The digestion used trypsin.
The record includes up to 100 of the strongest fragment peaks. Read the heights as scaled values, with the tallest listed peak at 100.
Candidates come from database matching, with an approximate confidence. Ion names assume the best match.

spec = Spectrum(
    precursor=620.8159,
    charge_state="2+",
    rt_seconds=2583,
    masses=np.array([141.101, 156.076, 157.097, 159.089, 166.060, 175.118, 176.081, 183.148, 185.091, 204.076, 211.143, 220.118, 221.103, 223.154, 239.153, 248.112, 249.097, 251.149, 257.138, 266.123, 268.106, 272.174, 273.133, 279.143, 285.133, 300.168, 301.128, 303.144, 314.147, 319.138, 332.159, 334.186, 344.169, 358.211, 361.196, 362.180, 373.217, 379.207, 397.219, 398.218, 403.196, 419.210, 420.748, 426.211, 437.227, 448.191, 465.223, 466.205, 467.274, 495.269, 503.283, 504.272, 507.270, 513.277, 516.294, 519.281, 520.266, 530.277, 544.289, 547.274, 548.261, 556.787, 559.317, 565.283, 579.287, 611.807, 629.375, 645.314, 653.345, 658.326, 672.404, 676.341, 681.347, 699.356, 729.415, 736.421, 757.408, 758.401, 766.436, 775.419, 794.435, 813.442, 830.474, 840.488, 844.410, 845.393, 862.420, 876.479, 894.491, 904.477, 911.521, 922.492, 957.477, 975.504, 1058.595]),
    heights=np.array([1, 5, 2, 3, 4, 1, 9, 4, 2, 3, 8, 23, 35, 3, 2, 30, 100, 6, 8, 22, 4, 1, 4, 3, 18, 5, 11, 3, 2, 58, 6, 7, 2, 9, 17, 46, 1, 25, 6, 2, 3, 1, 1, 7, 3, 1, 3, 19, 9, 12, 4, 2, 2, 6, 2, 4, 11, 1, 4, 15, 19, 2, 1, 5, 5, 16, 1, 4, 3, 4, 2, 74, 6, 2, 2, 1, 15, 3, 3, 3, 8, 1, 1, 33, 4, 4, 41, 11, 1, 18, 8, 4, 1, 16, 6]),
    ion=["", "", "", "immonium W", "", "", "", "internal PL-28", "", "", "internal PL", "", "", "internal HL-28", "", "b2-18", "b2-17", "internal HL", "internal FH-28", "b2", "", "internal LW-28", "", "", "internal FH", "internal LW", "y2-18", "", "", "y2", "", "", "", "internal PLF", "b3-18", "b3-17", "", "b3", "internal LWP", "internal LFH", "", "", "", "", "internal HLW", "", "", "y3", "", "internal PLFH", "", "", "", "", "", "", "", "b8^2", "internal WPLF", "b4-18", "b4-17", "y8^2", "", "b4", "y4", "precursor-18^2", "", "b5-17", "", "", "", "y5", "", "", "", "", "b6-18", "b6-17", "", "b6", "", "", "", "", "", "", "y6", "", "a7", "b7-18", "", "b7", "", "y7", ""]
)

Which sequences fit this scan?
{"QHLWPLFHY": "99%"}